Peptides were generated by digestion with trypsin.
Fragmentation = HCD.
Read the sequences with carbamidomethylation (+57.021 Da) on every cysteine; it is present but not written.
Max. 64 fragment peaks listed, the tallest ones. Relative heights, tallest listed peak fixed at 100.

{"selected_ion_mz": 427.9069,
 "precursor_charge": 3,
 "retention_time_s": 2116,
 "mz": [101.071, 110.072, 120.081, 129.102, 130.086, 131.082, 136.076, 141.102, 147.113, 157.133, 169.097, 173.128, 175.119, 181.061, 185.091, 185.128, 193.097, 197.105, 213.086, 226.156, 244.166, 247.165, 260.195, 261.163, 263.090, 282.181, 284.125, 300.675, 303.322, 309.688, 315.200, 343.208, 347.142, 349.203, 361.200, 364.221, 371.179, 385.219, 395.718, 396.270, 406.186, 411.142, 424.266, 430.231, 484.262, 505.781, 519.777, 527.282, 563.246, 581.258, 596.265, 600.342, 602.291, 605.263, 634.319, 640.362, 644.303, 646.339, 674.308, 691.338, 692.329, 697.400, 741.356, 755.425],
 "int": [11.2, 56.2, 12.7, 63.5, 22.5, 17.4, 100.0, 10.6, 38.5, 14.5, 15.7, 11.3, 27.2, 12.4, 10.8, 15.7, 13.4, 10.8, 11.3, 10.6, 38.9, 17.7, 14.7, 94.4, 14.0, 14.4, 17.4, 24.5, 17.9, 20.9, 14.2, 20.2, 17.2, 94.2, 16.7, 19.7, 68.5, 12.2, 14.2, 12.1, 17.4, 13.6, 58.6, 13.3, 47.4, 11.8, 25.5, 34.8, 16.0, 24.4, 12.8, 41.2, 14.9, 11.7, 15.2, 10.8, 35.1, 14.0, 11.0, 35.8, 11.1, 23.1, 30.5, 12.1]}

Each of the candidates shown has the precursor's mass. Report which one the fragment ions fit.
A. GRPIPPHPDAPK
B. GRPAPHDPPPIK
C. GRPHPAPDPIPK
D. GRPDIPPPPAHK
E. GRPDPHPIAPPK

The answer is GRPIPPHPDAPK, option A. Totals of matched b and y ions: 11 for A, 2 for B, 3 for C, 1 for D and 3 for E.

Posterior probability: 99%
Peak annotations: b5 2+ = 261.163, y1-H2O = 129.102, b4 = 424.266, imm(H) = 110.072, b9 2+ = 484.262, y2 = 244.166, y1 = 147.113, y5 = 527.282, b10 2+ = 519.777, y1-NH3 = 130.086, b6 2+ = 309.688, int PDA = 284.125, y3 = 315.200, y6-H2O = 646.339, y4 = 430.231, a4 = 396.270, b7 = 755.425, b2-NH3 = 197.105, y2-H2O = 226.156